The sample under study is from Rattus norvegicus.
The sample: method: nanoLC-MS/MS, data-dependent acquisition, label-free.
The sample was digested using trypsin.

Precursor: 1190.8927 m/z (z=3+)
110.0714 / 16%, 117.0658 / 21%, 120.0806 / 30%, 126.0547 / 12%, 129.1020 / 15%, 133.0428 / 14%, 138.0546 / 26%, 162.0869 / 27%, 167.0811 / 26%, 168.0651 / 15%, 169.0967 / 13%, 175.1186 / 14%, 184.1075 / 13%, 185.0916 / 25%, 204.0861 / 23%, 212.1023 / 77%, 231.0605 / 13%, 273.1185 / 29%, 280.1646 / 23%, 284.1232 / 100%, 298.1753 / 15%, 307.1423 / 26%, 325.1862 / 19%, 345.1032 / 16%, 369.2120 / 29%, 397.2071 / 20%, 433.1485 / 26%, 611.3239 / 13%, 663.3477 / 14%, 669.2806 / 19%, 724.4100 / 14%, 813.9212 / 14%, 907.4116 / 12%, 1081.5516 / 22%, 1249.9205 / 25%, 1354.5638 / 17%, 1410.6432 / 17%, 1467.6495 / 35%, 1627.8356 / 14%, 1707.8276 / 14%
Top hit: none found